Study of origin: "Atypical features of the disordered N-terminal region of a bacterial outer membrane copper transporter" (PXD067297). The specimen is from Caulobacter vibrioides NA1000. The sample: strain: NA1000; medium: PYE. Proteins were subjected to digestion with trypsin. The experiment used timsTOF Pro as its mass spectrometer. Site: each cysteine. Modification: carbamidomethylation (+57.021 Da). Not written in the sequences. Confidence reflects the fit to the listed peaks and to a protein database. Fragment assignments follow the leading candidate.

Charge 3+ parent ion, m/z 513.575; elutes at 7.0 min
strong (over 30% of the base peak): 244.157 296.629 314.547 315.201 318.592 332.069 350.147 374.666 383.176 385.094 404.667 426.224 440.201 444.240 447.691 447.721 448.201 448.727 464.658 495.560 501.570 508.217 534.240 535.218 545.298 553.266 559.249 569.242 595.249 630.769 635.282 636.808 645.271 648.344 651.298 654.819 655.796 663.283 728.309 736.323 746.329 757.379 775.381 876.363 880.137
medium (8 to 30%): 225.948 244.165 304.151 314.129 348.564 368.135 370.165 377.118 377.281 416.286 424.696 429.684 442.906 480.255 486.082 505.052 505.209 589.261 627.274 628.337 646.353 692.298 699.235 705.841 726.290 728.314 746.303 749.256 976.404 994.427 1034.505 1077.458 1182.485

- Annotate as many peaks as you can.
  663.28 [b(6)+] | 315.20 [y(3)+] | 545.30 [y(5)+] | 775.38 [y(7)+] | 444.24 [y(4)+] | 645.27 [b(6)-H2O+] | 757.38 [y(7)-H2O+] | 350.15 [b(3)-H2O+] | 654.82 [y(12)++] | 746.33 [b(7)-H2O+] | 628.34 [y(6)-H2O+] | 976.40 [b(9)-H2O+] | 646.35 [y(6)+] | 244.17 [y(2)+] | 1077.46 [b(10)-H2O+] | 994.43 [b(9)+] | 1034.51 [y(10)+] | 505.21 [b(4)+]

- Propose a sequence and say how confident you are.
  {"TEHHGTTETTEAPK": 0.99}

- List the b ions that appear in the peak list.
  b4, b6 and b9.

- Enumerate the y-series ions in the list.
  y2, y3, y4, y5, y6, y7, y10 and y12.

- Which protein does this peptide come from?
  ATP synthase subunit b (atpF, A0A0H3C3F7), residues 3 to 16.